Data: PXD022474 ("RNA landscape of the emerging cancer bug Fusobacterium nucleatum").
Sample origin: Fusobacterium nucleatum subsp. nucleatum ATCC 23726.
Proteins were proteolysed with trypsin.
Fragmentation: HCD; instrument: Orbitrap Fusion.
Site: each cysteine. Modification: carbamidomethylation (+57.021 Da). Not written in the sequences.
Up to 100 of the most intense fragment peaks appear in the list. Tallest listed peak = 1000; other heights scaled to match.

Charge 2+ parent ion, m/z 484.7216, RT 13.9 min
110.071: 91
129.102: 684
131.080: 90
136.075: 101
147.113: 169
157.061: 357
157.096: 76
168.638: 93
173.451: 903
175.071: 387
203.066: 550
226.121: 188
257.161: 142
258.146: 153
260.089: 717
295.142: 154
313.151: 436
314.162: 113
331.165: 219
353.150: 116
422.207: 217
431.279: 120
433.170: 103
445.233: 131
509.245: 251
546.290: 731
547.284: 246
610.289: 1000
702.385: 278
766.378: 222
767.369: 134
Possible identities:
1. SDGVTSM[Oxidation]QK (prob. 99%)
PTMs: oxidation on M7
Monoisotopic mass: 967.4281 Da
Mass error: +0.6 ppm
Intensity explained: 60%
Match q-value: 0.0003
Observed mass: 967.429 Da
Order taken from the database: S1-D2, M7-Q8
Interpreted peaks:
y1: 147.113
y3: 422.207
y4: 509.245
y5: 610.289
y7: 766.378
b2: 203.066
b3: 260.089
y1-H2O: 129.102
y2-H2O: 257.161
y2-NH3: 258.146
y5-CH4SO: 546.290
y7-CH4SO: 702.385
a2: 175.071